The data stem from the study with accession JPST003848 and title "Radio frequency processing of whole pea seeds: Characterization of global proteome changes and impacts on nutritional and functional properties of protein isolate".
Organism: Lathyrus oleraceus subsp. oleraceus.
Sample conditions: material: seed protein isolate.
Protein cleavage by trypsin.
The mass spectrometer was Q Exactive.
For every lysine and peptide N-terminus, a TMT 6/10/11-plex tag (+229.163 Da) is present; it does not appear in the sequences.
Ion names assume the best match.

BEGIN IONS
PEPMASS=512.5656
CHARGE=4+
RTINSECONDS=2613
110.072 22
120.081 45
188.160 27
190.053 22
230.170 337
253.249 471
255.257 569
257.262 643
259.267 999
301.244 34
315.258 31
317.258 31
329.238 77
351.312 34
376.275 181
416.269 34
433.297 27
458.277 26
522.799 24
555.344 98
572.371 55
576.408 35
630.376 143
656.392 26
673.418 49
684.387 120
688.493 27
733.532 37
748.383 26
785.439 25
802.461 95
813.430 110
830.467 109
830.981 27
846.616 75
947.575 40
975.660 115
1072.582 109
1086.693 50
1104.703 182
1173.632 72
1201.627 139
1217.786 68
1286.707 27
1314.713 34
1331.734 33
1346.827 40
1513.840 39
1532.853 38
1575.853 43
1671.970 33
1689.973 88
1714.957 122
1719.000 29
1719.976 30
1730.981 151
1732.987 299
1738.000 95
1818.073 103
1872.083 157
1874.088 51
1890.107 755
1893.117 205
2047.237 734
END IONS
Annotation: 230.170 [cleaved tag], 301.244 [a1], 329.238 [b1], 376.275 [y1], 416.269 [b2], 555.344 [b3-NH3], 572.371 [b3], 684.387 [b4-NH3], 733.532 [y2], 813.430 [b5-NH3], 846.616 [y3], 975.660 [y4], 1072.582 [b7], 1086.693 [y5-H2O], 1104.703 [y5], 1173.632 [a8], 1201.627 [b8], 1217.786 [y6], 1286.707 [a9], 1314.713 [b9], 1346.827 [y7], 1671.970 [b10], 1719.000 [y10], 2047.237 [p]
Proposed peptides:
1) VSREQ(deam)IEELKK	98%
Formula: C82[13C]12H162N19[15N]3O27
Precursor error: +1.9 ppm
Bonds covered: 10 of 10
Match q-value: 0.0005
Source protein: Convicilin (cvc, Q9M3X6)
Position in protein: 385-395
Species: Pisum sativum
Measured neutral mass: 2046.233 Da